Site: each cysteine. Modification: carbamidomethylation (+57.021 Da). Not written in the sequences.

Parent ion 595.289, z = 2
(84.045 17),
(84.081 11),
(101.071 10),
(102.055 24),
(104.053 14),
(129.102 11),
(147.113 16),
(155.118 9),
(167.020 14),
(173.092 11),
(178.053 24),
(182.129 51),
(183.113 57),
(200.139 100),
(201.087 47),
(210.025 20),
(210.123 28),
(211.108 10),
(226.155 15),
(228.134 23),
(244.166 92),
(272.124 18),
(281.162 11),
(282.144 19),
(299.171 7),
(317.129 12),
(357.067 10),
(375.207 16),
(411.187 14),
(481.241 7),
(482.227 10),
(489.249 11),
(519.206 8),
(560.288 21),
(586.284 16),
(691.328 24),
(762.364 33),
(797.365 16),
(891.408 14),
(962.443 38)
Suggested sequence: QVAEAMANMPK
Posterior probability: 99%
Runners-up: nothing close
PTMs: none; Formula: C49H84N14O16S2; Bonds covered: 9 of 10; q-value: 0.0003; Organism: Chlamydomonas reinhardtii; Measured neutral mass: 1188.563 Da
Peak identities:
84.05: imm E-H2O
84.08: imm K-NH3
101.07: a1
102.06: imm E
104.05: imm M
129.10: y1-H2O
147.11: y1
173.09: int. AE-CO
200.14: a2
201.09: int. AE
210.12: b2-H2O
211.11: b2-NH3
226.16: y2-H2O
228.13: b2
244.17: y2
272.12: int. AEA
281.16: b3-H2O
282.14: b3-NH3
299.17: b3
317.13: int. MAN
375.21: y3
411.19: b4-NH3
481.24: b5-H2O
482.23: b5-NH3
489.25: y4
560.29: y5
586.28: precursor-H2O 2+
691.33: y6
762.36: y7
797.37: b8-H2O
891.41: y8
962.44: y9

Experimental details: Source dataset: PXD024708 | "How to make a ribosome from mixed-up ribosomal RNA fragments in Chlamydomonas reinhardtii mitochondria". Sample organism: Chlamydomonas reinhardtii. Peptides were generated by digestion with trypsin. Source instrument: Q Exactive.